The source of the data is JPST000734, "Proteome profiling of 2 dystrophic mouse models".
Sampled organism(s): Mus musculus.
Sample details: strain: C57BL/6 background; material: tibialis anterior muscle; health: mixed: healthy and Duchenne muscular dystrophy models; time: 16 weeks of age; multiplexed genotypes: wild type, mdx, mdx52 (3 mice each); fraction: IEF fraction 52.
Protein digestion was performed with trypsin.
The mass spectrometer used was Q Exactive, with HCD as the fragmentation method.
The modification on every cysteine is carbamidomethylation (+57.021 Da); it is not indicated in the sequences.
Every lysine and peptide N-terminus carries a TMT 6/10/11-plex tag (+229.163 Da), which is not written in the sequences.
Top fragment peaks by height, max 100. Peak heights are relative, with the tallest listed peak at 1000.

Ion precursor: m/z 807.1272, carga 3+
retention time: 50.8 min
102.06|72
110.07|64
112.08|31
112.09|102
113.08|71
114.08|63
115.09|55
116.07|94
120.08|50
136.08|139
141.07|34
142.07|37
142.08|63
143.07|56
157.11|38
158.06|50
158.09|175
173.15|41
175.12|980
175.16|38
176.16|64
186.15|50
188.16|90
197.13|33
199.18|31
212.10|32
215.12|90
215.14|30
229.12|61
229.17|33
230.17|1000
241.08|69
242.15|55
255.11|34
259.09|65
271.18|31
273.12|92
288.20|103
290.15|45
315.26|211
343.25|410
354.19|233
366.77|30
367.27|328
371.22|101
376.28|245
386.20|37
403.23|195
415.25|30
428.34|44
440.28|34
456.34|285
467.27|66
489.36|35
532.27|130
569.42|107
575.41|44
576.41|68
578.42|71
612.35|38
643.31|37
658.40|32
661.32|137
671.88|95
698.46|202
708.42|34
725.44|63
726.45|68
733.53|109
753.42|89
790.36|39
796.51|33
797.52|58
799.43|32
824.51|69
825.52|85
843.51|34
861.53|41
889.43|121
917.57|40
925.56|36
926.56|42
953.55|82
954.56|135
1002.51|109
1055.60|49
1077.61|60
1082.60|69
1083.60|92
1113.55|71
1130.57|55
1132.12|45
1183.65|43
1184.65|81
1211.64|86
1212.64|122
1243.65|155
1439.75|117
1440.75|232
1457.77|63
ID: LLLEYTDTSYE[+14.0157]DKK
Confidence: likely
Next best: LLLEYTDTSYED[+14.0157]KK [long shot]
These differ only in where the modification sits.
Observed mass: 2418.360 Da
Fragment matches (first sequence): y1+ = 376.28, y2+ = 733.53, y2++ = 367.27, y7++ = 671.88, b1+ = 343.25, b2+ = 456.34, b3+ = 569.42, b4+ = 698.46, b5+ = 861.53, b7+ = 1077.61, y6-H2O++ = 612.35, y8-NH3+ = 1440.75, b5-H2O+ = 843.51, a1+ = 315.26, a2+ = 428.34, imm. E = 102.06, imm. Y = 136.08, tag ion = 230.17